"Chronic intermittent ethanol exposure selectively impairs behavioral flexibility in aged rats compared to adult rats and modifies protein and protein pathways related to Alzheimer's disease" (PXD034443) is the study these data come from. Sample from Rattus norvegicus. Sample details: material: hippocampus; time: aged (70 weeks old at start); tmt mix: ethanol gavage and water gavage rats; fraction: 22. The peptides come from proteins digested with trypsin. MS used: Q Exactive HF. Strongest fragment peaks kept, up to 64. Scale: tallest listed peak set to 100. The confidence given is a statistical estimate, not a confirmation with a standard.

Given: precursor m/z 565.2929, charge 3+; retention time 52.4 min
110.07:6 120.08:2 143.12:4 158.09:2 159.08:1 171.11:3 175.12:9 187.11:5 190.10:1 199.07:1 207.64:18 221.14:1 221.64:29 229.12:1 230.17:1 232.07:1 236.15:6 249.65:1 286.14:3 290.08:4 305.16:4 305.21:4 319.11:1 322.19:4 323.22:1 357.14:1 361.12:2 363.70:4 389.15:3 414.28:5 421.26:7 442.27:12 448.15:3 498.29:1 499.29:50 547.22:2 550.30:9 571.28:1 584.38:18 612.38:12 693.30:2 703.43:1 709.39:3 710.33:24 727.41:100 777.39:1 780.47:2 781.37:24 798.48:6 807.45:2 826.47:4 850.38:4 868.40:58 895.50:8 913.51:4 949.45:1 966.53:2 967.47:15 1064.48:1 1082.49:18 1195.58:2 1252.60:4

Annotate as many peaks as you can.
175.12 -> y1; 322.19 -> y2; 421.26 -> y3; 550.30 -> y4; 710.33 -> y5; 781.37 -> y6; 868.40 -> y7; 967.47 -> y8; 1082.49 -> y9; 1195.58 -> y10; 1252.60 -> y11; 442.27 -> b1; 221.64 -> b1^2+; 499.29 -> b2; 612.38 -> b3; 727.41 -> b4; 826.47 -> b5; 913.51 -> b6; 158.09 -> y1-NH3; 305.16 -> y2-NH3; 693.30 -> y5-NH3; 850.38 -> y7-H2O; 949.45 -> y8-H2O; 1064.48 -> y9-H2O; 709.39 -> b4-H2O; 895.50 -> b6-H2O; 966.53 -> b7-H2O; 414.28 -> a1; 584.38 -> a3; 798.48 -> a5; 143.12 -> internal-GL-CO; 159.08 -> internal-SA; 171.11 -> internal-GL; 187.11 -> internal-VS; 229.12 -> internal-LD; 232.07 -> internal-AC[Carbamidomethyl]; 286.14 -> internal-GLD; 290.08 -> internal-C[Carbamidomethyl]E; 319.11 -> internal-SAC[Carbamidomethyl]; 361.12 -> internal-AC[Carbamidomethyl]E; 389.15 -> internal-C[Carbamidomethyl]EV; 448.15 -> internal-SAC[Carbamidomethyl]E; 110.07 -> immonium H; 120.08 -> immonium F; 305.21 -> cleaved tag

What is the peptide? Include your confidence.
{"[TMTpro]-HGLDVSAC[Carbamidomethyl]EVFR": "99%"}